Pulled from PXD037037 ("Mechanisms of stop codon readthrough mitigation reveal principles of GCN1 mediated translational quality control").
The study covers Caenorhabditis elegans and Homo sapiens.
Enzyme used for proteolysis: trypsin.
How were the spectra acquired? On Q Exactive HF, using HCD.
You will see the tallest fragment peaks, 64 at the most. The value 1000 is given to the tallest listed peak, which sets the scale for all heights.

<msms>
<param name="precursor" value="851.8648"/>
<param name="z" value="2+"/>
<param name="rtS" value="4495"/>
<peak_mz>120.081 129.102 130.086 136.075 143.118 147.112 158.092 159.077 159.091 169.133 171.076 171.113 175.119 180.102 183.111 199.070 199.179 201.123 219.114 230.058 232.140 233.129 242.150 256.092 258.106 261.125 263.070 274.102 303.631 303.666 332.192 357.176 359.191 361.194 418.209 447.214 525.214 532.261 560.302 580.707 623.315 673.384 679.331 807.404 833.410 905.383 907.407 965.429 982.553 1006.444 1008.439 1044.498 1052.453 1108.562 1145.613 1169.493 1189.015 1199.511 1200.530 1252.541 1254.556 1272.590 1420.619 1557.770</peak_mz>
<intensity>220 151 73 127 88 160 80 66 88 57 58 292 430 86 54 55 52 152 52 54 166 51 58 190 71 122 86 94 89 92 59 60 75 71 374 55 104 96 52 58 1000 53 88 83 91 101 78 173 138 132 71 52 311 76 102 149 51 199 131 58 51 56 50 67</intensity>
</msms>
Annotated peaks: y1 at 175.119; y2 at 232.140; y4 at 532.261; y5 at 679.331; y8 at 965.429; y9 at 1052.453; y10 at 1199.511; b2 at 171.113; b3 at 242.150; b4 at 357.176; y1-17 at 158.092; a2 at 143.118; int. AAD at 258.106; Imm-F at 120.081; Imm-W at 159.091
Best candidate: VAADM(ox)FSDGNFNWGR
Reliability: confident
Mods: oxidation on M5
Elemental formula: C74H103N21O24S
Precursor error: -3.2 ppm
Share of listed intensity explained: 31%
Backbone bonds with an ion: 10 of 14
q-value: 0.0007
Protein's organism: Homo sapiens
Precursor neutral mass: 1701.715 Da
Stretches of unproven order: V1-A2, D8-N10, N12-W13